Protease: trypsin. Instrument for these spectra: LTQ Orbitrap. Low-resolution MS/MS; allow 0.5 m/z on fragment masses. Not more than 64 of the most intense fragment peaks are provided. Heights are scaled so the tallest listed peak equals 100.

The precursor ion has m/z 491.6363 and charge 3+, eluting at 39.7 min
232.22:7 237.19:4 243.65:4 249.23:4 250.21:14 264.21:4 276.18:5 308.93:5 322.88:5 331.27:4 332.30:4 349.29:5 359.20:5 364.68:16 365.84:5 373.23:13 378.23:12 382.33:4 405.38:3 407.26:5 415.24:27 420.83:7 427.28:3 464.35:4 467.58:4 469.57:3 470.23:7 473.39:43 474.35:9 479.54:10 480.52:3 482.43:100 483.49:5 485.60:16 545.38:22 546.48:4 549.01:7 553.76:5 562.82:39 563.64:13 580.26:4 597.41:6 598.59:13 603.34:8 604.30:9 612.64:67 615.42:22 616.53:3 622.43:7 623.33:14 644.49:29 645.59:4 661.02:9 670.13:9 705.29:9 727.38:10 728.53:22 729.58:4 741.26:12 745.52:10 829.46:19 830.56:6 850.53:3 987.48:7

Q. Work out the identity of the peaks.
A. {"y2-H2O": 232.22, "y2": 250.21, "b2": 276.18, "b6^2": 322.88, "y3-H2O": 331.27, "y3": 349.29, "b3 or b7^2": 373.23, "y7^2": 415.24, "b5": 545.38, "b5 iso1": 546.48, "b10^2": 562.82, "y5-H2O": 597.41, "b11^2": 612.64, "y5": 615.42, "y5 iso1": 616.53, "b6": 644.49, "b6 iso1": 645.59, "b12^2": 661.02, "y6": 728.53, "y6 iso1": 729.58, "b7": 745.52, "y7": 829.46, "y7 iso1": 830.56}

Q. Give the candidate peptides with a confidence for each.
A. IR[+6.0201]PTAVTLEHVPK[+6.0201] - 99%

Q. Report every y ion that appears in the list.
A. y2, y3, y5, y6 and y7.

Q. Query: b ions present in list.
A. b2, b5, b6, b7, b10, b11 and b12.

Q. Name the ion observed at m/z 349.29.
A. Assignment for m/z 349.29: y3, i.e. the last 3 residues (VPK), charge 1+.